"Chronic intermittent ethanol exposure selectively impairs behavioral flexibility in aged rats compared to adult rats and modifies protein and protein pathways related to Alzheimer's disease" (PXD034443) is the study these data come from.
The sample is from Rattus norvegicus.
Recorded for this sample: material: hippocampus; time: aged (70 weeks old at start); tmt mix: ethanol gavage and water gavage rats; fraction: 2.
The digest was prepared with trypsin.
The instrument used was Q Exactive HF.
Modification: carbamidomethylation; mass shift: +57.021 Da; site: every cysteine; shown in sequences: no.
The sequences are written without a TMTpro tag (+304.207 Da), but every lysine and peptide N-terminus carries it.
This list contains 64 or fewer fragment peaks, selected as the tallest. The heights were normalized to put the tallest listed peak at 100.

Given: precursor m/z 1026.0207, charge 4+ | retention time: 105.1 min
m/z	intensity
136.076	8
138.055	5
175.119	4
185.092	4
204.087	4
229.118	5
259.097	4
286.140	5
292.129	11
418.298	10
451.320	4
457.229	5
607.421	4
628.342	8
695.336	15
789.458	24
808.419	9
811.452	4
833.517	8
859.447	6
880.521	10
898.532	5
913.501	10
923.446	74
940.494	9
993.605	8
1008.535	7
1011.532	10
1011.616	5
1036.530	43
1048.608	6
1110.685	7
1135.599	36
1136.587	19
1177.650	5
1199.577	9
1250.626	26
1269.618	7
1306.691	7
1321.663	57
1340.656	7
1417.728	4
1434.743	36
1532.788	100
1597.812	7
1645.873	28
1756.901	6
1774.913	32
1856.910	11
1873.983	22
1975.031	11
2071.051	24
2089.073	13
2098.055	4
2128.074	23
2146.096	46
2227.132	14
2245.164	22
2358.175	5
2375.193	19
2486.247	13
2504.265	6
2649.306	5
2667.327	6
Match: NEM(ox)LDIVDAIYQMVGNTVELPEEENTPEKR
Assignment confidence: confident
Close rivals: n/a
PTMs: oxidation on M3
Calculated mass: 4100.0579 Da
Bonds covered: 23 of 29
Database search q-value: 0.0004
From protein: Neuronal calcium sensor 1 (Ncs1, P62168)
Species: Rattus norvegicus
Measured neutral mass: 4100.054 Da
Order not shown by the fragments: N1-M3, Q12-M13, P21-E22, N25-T26, P27-E28
Peaks accounted for: 1532.788 y10, 923.446 b5, 1321.663 b9, 2146.096 y16, 1036.530 b6, 1434.743 b10, 1135.599 b7, 1774.913 y12, 1645.873 y11, 1250.626 b8, 2071.051 y15-H2O, 2128.074 y16-H2O, 1873.983 y13, 2245.164 y17, 695.336 b3, 2089.073 y15, 2486.247 y19-H2O, 1975.031 y14, 1856.910 b13, 292.129 internal YQ, 808.419 b4, 136.076 immonium Y, 833.517 y4, 1597.812 b11, 1008.535 a6, 1306.691 y8, 2504.265 y19, 859.447 b5-CH4SO, 2667.327 y20, 1048.608 y6, 1756.901 y12-H2O, 2358.175 y18-H2O, 2649.306 b21-NH3, 1177.650 y7, 229.118 internal LD, 286.140 internal VDA, 175.119 y1, 1417.728 b10-NH3, 607.421 y2
Probably mixed in: IPPNATLVFEVELFEFKGEDLTEDEDGGIIR, charge 4, m/z 1026.04; its peaks: 898.532 b6, 1011.616 b7, 1110.685 b8, 2098.055 y16